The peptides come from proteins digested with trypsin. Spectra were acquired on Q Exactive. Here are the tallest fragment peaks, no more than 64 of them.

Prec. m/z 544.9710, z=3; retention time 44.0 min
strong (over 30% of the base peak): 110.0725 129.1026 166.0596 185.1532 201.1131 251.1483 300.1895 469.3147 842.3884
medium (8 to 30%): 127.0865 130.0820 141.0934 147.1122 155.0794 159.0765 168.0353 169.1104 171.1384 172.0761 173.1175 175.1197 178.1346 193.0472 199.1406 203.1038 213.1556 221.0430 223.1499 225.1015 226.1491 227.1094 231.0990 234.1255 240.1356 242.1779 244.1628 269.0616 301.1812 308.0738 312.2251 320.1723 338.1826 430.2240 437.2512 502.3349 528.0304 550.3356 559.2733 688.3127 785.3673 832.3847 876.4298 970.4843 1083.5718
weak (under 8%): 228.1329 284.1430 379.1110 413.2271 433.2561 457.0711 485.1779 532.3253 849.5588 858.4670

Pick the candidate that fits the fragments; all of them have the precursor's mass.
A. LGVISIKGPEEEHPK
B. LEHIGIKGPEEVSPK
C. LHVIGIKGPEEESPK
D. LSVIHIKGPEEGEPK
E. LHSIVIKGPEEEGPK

Answer: E, LHSIVIKGPEEEGPK.

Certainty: 99%
Assigned peaks: {"147.1122": "y1", "244.1628": "y2", "301.1812": "y3", "430.2240": "y4", "559.2733": "y5", "688.3127": "y6", "785.3673": "y7", "842.3884": "y8", "970.4843": "y9", "1083.5718": "y10", "251.1483": "b2", "338.1826": "b3", "550.3356": "b5", "129.1026": "y1-H2O", "320.1723": "b3-H2O", "433.2561": "b4-H2O", "532.3253": "b5-H2O", "300.1895": "internal SIV", "437.2512": "internal HSIV", "110.0725": "imm(H)"}